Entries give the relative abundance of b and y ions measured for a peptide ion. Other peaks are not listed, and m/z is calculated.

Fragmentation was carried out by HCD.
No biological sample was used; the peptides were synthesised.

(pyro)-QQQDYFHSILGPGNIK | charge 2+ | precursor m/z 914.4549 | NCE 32
147.113   25 y1
240.098   19 b2
260.197   18 y2
368.156   28 b3
374.240   11 y3
431.261   6 y4
483.183   100 b4
518.301   12 y10 2+
528.314   46 y5
585.336   85 y6
591.835   3 y11 2+
646.247   27 b5
673.367   8 y12 2+
698.420   42 y7
730.880   4 y13 2+
793.315   4 b6
794.910   2 y14 2+
811.504   15 y8
841.402   3 b15 2+
898.536   40 y9
930.374   26 b7
1017.406   31 b8
1035.595   37 y10
1130.490   24 b9
1182.663   18 y11
1243.574   31 b10
1300.596   16 b11
1345.726   3 y12
1454.670   3 b13
1568.713   10 b14
1681.797   2 b15

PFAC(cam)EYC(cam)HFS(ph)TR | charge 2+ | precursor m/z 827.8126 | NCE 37
175.119   58 y1
245.128   100 b2
276.167   38 y2
316.166   60 b3
476.196   21 b4
605.239   16 b5
1065.392   14 b8

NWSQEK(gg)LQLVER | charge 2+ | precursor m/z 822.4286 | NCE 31
175.119   17 y1
301.130   53 b2
304.162   29 y2
388.162   13 b3
403.230   32 y3
516.220   5 b4
516.314   35 y4
564.822   5 y8 2+
644.373   54 y5
645.263   10 b5
672.367   32 y10 2+
757.457   61 y6
765.407   47 y11 2+
887.401   5 b6
999.595   44 y7
1128.637   58 y8
1241.627   3 b9
1256.696   39 y9
1343.728   100 y10

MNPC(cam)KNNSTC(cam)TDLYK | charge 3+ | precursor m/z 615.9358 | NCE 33
147.113   32 y1
246.091   52 b2
310.176   30 y2
423.260   18 y3
450.710   4 y7 2+
538.287   12 y4
639.335   16 y5
672.317   17 y11 2+
752.332   29 y12 2+
799.365   40 y6
800.858   100 y13 2+
857.880   7 y14 2+
900.413   26 y7
987.445   16 y8
1101.488   14 y9
1215.531   28 y10
1343.626   12 y11

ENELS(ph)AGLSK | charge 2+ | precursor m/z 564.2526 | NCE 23
147.113   2 y1
234.145   2 y2
244.093   13 b2
373.135   19 b3
442.710   3 y8 2+
486.219   6 b4
499.731   3 y9 2+
642.286   100 y6
755.370   31 y7
884.412   15 y8
998.455   2 y9

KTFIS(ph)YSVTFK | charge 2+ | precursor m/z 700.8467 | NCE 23
147.113   96 y1
230.150   68 b2
294.181   59 y2
377.218   25 b3
395.229   87 y3
490.302   64 b4
494.297   32 y4
554.260   15 b9 2+
581.329   47 y5
586.275   11 y9 2+
636.799   36 y10 2+
657.301   19 b5
744.393   100 y6
820.364   21 b6
911.391   85 y7
1006.465   40 b8
1024.475   21 y8
1171.543   83 y9
1254.581   49 b10
1272.591   91 y10

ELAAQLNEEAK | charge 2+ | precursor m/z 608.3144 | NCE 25
147.113   9 y1
218.150   14 y2
243.134   52 b2
314.171   27 b3
347.193   8 y3
385.208   10 b4
416.214   17 y7 2+
451.733   19 y8 2+
476.235   12 y4
487.251   21 y9 2+
513.267   7 b5
543.793   6 y10 2+
590.278   56 y5
626.351   4 b6
703.362   100 y6
831.421   78 y7
869.436   1 b8
902.458   70 y8
973.495   97 y9
998.479   1 b9

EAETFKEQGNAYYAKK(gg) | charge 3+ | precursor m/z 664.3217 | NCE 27
201.087   15 b2
312.179   5 y4 2+
330.130   4 b3
389.251   17 y2
393.711   7 y5 2+
429.229   3 y6 2+
431.177   3 b4
460.288   38 y3
486.251   2 y7 2+
567.757   4 b10 2+
603.275   9 b11 2+
623.351   100 y4
643.312   1 y10 2+
707.360   16 y11 2+
780.894   25 y12 2+
786.414   67 y5
831.418   41 y13 2+
835.383   3 b7
857.452   23 y6
895.939   38 y14 2+
931.458   6 y15 2+
963.442   2 b8
971.495   6 y7
1020.463   3 b9
1028.516   8 y8
1134.506   3 b10
1156.575   2 y9
1205.543   5 b11
1285.617   5 y10